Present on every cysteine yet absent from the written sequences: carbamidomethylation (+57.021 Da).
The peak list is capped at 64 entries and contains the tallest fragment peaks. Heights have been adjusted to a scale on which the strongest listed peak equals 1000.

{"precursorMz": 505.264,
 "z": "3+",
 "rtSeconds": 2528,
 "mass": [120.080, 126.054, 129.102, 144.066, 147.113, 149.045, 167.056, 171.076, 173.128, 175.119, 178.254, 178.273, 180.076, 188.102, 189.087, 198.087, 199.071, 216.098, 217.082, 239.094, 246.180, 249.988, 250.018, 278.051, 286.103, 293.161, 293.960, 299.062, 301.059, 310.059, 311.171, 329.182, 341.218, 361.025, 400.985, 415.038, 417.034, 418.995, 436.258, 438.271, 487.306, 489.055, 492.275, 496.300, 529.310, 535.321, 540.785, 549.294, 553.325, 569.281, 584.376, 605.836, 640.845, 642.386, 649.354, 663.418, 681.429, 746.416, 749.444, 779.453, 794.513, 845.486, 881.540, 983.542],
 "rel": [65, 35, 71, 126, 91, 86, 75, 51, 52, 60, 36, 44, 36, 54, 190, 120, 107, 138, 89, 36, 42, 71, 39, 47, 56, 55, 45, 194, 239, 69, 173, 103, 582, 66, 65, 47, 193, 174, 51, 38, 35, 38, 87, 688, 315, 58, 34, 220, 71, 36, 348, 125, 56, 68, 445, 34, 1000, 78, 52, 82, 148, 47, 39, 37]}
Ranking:
  DTSLNGFHIPKER (confidence 0.99)
Mods: none | Chemical formula: C66H104N20O21 | Theoretical neutral mass: 1512.7685 Da | Intensity explained: 25% | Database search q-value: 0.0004 | Organism: Mus musculus | Observed mass: 1512.770 Da | Order not fixed by the main ion series: D1-T2, G6-F7, P10-E12
Identified fragments: {"imm. F": 120.08, "y1+": 175.12, "a2+": 189.09, "b2-H2O+": 199.07, "b2+": 217.08, "b3-H2O+": 286.10, "y8++": 492.28, "y4+": 529.31, "y9-NH3++": 540.79, "y9++": 549.29, "y10++": 605.84, "y11-NH3++": 640.85, "y5+": 642.39, "y11++": 649.35, "y6+": 779.45, "y8+": 983.54}
Likely also present: QSLPPGLAVK, charge 2, m/z 505.30; its peaks: y1+ 147.11, b2+ 216.10, y2+ 246.18, b3+ 329.18, y6+ 584.38, y7+ 681.43, y8+ 794.51, y9+ 881.54

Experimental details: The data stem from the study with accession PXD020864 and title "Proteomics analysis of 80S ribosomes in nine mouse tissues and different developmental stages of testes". The sample was sourced from Mus musculus. Sample conditions: material: liver; time: adult; extract: 80S ribosome (monosome) proteins. The protein sample was treated with trypsin for digestion. The instrument was Orbitrap Fusion Lumos, and the fragmentation method was HCD.